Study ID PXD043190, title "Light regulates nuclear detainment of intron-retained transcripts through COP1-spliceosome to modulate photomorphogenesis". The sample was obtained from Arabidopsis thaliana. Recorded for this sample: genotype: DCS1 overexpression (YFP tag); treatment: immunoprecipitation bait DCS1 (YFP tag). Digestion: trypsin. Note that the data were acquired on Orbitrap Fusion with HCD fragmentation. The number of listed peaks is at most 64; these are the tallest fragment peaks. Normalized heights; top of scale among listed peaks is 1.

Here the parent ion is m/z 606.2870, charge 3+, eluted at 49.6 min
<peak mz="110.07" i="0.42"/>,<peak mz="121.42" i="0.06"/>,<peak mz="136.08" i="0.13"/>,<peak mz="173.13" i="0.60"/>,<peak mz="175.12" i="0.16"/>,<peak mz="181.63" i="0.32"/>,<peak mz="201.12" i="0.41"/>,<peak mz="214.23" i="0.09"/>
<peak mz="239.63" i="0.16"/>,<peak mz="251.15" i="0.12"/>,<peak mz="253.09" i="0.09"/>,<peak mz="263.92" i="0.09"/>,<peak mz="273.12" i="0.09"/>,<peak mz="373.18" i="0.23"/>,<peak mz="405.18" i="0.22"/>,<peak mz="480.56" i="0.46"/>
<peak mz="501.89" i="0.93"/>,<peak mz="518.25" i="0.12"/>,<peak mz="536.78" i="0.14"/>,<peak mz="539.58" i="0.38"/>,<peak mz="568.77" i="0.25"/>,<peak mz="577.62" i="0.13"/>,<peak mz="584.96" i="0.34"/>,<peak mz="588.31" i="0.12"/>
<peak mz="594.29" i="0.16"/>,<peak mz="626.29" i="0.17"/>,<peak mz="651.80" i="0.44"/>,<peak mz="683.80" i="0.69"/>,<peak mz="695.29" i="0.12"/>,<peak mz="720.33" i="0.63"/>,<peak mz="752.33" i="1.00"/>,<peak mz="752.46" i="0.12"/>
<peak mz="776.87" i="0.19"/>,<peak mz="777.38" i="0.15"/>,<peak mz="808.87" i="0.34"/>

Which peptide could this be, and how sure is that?
SLIHDDVLDESDM[Oxidation]RR
Chance of being right: 99%

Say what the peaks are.
y12++: 752.33
y12+++: 501.89
y11++: 683.80
y12-CH4SO++: 720.33
a2: 173.13
y11-CH4SO++: 651.80
imm. H: 110.07
b2: 201.12
y13+++: 539.58
y13++: 808.87
precursor-CH4SO+++: 584.96
y9++: 568.77
y6-CH4SO++: 373.18
y6++: 405.18
y13-CH4SO++: 776.87
y10++: 626.29
y1: 175.12
y10-CH4SO++: 594.29
y3++: 239.63
y9-CH4SO++: 536.78
int. IH: 251.15
int. HD: 253.09